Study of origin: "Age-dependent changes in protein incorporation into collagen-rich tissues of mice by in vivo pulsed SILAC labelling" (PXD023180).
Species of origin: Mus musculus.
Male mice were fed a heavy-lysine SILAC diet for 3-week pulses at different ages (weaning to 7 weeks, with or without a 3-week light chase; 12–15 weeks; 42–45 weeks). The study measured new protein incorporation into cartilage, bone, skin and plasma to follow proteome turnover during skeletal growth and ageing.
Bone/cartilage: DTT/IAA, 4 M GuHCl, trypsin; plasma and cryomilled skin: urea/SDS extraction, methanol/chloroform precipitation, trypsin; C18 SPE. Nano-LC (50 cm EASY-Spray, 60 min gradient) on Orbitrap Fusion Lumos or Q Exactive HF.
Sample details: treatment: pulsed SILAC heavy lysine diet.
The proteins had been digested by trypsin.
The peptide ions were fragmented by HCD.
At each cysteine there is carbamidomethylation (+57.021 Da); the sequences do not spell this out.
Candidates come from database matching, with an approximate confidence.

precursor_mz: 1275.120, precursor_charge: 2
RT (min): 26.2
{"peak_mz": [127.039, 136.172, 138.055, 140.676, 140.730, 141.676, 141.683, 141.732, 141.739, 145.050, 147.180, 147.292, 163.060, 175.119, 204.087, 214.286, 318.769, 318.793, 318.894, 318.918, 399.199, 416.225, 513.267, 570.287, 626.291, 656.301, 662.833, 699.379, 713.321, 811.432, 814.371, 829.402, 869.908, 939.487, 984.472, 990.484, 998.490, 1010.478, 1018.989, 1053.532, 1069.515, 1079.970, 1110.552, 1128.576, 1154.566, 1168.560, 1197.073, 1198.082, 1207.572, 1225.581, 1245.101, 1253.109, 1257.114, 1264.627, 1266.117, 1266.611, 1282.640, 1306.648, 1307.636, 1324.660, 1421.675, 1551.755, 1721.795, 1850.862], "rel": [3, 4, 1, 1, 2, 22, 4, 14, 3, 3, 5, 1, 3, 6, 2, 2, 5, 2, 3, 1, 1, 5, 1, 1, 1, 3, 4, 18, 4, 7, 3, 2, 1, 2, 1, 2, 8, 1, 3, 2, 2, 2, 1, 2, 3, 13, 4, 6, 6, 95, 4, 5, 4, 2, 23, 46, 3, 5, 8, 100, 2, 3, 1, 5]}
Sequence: GPSGLTGP[Oxidation]KGANGDP[Oxidation]GRP[Oxidation]GEP[Oxidation]GLP[Oxidation]GAR
How sure: moderate, 75%
Neutral mass: 2548.225 Da
Peaks accounted for: 175.119 y(1), 399.199 y(4)-NH3, 416.225 y(4), 513.267 b(6), 570.287 b(7), 626.291 P[Oxidation]GRP[Oxidation]GE internal, 662.833 y(13)^2+, 699.379 y(7), 811.432 b(9), 869.908 y(18)^2+, 939.487 b(11), 990.484 y(20)^2+, 998.490 y(10), 1010.478 y(21)-NH3^2+, 1018.989 y(21)^2+, 1053.532 b(12), 1069.515 y(22)^2+, 1110.552 b(13), 1198.082 y(25)^2+, 1207.572 b(14)-H2O, 1225.581 b(14), 1266.117 prec-H2O^2+, 1266.611 prec-NH3^2+, 1306.648 y(13)-H2O, 1307.636 y(13)-NH3, 1324.660 y(13), 1421.675 y(14)-H2O, 1551.755 b(17), 1850.862 b(20)